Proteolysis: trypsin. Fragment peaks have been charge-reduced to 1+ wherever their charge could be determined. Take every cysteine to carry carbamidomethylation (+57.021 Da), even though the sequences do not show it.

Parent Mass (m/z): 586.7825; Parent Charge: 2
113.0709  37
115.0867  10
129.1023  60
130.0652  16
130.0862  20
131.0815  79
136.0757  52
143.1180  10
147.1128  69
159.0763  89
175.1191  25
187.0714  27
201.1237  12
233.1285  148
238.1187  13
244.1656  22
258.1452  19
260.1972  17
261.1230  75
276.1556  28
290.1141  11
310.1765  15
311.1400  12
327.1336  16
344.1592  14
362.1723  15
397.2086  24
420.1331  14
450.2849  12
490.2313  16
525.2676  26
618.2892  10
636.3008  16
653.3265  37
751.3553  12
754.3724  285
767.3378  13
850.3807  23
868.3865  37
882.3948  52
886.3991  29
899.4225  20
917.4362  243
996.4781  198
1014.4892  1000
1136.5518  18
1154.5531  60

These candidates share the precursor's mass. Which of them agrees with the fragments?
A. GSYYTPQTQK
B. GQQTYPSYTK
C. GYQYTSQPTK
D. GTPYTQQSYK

Result: D, GTPYTQQSYK.

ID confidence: 0.99
Fragment ions:
1014.4892	y8
754.3724	y6
917.4362	y7
996.4781	y8-H2O
233.1285	internal PY-CO
159.0763	b2
131.0815	a2
261.1230	internal PY
147.1128	y1
129.1023	y1-H2O
136.0757	imm Y
653.3265	y5
525.2676	y4
397.2086	y3
130.0862	y1-NH3
899.4225	y7-H2O
636.3008	y5-NH3
490.2313	internal PYTQ
362.1723	internal TPY
310.1765	y2
344.1592	internal QQS
238.1187	b3-H2O
618.2892	internal PYTQQ